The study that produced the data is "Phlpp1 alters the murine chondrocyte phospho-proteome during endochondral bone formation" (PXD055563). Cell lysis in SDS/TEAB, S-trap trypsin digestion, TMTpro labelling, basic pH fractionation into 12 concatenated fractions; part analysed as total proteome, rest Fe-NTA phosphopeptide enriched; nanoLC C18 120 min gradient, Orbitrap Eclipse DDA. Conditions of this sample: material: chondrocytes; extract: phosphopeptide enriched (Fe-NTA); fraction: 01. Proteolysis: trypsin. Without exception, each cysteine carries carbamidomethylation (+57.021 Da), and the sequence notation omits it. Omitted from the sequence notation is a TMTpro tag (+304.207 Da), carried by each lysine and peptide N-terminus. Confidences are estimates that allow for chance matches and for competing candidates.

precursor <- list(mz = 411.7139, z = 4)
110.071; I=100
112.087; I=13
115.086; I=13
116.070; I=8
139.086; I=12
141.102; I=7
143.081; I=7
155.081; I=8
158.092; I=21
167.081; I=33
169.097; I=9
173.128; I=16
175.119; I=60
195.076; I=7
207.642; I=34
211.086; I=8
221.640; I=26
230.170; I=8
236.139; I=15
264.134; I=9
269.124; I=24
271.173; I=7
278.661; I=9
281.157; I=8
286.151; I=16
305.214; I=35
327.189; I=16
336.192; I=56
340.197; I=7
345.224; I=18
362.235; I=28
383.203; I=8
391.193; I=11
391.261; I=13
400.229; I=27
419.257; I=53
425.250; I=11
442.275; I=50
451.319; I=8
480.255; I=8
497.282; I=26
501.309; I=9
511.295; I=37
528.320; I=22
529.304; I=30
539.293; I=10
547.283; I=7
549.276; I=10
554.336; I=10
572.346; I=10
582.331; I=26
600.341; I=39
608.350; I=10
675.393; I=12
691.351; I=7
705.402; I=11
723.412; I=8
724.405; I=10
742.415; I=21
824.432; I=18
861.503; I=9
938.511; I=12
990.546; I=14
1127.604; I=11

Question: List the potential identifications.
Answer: GGHERPPS[Phospho]PGLR - 99%

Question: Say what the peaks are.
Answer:
m/z 175.12: y1
m/z 345.22: y3
m/z 442.28: y4
m/z 221.64: y4++
m/z 362.24: b1
m/z 419.26: b2
m/z 278.66: b3++
m/z 281.16: b5+++
m/z 938.51: b6
m/z 158.09: y1-NH3
m/z 271.17: y2-NH3
m/z 425.25: y4-NH3
m/z 511.30: y5-H3PO4
m/z 608.35: y6-H3PO4
m/z 705.40: y7-H3PO4
m/z 861.50: y8-H3PO4
m/z 990.55: y9-H3PO4
m/z 1127.60: y10-H3PO4
m/z 824.43: b5-NH3
m/z 391.26: a2
m/z 528.32: a3
m/z 155.08: int PG
m/z 286.15: int ER
m/z 383.20: int ERP
m/z 480.26: int ERPP
m/z 110.07: H immonium
m/z 112.09: R-NH3 immonium
m/z 305.21: tag ion

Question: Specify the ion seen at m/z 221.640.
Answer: At m/z 221.640 the ion is y4++, which denotes the last 4 residues (PGLR), charge 2+.

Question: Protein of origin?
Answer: Pleckstrin homology-like domain family B member 1 (Phldb1, Q6PDH0), residues 318 to 329.